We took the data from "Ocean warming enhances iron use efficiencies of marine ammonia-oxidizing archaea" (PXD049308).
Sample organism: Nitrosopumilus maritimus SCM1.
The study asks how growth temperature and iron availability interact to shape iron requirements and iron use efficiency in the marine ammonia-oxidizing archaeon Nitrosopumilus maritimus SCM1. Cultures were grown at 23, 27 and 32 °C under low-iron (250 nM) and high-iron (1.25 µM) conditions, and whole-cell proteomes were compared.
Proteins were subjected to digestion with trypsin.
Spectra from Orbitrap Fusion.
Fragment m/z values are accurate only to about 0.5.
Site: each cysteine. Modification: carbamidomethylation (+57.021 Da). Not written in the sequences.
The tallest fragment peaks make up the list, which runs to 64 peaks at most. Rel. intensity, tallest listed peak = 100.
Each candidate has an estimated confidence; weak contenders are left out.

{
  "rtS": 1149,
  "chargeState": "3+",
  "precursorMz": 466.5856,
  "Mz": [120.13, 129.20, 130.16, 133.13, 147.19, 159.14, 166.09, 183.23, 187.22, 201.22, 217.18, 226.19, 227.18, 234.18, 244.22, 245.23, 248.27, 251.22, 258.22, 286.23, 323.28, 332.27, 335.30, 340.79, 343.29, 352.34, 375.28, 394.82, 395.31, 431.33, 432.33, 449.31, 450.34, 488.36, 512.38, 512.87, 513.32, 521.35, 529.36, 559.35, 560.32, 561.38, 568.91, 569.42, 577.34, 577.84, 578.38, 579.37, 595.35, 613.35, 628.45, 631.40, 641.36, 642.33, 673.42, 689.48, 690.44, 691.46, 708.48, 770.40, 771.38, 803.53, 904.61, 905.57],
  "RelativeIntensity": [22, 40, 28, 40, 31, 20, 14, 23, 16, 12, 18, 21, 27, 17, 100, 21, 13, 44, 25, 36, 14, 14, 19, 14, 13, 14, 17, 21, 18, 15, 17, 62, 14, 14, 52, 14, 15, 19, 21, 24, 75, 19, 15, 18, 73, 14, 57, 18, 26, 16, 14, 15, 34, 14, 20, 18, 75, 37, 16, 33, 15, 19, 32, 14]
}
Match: DQIHTILQNSTK
Match confidence: firm
Molecular formula: C59H100N18O21
Calculated monoisotopic mass: 1396.7310 Da
Mass error: +2.8 ppm
Intensity explained: 47%
Bonds covered: 10 of 11
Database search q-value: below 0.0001
Residues the ladder does not order: D1-Q2
Annotation: b2 = 244.22, y6 = 690.44, y5-NH3 = 560.32, y5 = 577.34, y4 = 449.31, y1-H2O = 129.20, y6 isotope = 691.46, y8 = 904.61, y1 = 147.19, b5 = 595.35, y5-H2O = 559.35, b2-H2O = 226.19, y6-NH3 = 673.42, y3 = 335.30, y5-NH3 isotope = 561.38, y7 = 803.53, y9^2 = 521.35, b6 = 708.48, y4-H2O = 431.33, y10^2 = 577.84, y8 isotope = 905.57, y4 isotope = 450.34, y2 = 248.27